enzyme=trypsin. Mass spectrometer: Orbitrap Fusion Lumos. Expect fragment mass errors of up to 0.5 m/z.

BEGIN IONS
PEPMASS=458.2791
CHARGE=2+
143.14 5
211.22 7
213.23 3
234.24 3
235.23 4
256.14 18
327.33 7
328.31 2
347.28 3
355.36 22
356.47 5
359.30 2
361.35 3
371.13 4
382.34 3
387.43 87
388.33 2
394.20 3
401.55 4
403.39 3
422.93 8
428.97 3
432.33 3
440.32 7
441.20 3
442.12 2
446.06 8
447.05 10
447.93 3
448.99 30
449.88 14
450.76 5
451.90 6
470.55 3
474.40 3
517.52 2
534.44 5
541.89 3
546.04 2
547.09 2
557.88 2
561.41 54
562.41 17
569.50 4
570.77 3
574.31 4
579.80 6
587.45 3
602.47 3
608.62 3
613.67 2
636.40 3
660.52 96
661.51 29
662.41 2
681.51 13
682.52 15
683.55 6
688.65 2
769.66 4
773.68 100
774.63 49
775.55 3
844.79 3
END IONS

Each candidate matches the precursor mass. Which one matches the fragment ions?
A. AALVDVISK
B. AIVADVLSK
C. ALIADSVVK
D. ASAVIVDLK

Option A.

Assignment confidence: firm
Assigned peaks: 773.68 y7+, 660.52 y6+, 387.43 y7++, 561.41 y5+, 774.63 y7+ isotope, 661.51 y6+ isotope, 355.36 b4+, 256.14 b3+, 562.41 y5+ isotope, 682.52 b7+, 422.93 y8++, 327.33 a4+, 683.55 b7+ isotope, 143.14 b2+, 356.47 b4+ isotope, 569.50 b6+, 769.66 b8+, 234.24 y2+, 347.28 y3+